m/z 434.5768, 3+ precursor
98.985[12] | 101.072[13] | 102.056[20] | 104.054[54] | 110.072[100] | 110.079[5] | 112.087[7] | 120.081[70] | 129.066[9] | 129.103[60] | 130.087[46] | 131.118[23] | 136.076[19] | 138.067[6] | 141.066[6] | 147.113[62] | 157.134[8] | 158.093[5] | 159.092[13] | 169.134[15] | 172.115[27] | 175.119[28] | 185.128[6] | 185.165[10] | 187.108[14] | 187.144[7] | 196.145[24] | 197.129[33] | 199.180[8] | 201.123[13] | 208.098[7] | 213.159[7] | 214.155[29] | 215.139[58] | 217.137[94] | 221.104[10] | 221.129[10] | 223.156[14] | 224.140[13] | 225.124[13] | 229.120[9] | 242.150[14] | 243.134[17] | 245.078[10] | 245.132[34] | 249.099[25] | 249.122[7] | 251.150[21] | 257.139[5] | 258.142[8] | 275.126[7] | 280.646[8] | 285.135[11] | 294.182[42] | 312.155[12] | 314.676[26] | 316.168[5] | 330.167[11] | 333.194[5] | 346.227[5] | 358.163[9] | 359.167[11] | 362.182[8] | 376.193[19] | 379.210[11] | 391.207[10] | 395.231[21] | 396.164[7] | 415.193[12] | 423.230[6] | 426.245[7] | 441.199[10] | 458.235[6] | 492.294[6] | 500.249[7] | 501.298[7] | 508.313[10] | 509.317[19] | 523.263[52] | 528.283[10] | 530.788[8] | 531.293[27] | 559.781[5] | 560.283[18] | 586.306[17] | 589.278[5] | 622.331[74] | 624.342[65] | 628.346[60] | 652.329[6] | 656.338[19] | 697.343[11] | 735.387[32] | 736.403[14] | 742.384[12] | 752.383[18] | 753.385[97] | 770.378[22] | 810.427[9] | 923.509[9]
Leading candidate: IQHLIHHFEK
Match probability: 0.99
Mass error: +3.5 ppm
Cleavages seen: 6 of 9
Observed mass: 1300.709 Da
Order taken from the database: I1-Q2, H7-E9
Fragment matches: 147.113: y1; 560.283: y4; 280.646: y4++; 697.343: y5; 810.427: y6; 923.509: y7; 530.788: y8++; 242.150: b2; 379.210: b3; 492.294: b4; 129.103: y1-H2O; 130.087: y1-NH3; 258.142: y2-H2O; 586.306: y9-NH3++; 224.140: b2-H2O; 225.124: b2-NH3; 362.182: b3-NH3; 214.155: a2; 101.072: immonium Q; 102.056: immonium E; 110.072: immonium H; 120.081: immonium F

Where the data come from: The runs appear to be proteomic (1 µg total) injections of what may be sand samples, possibly extracted with acetic acid. They fall into two groups (e1 and e2) with three runs each. Digest: trypsin. MS2 fragmentation method: HCD.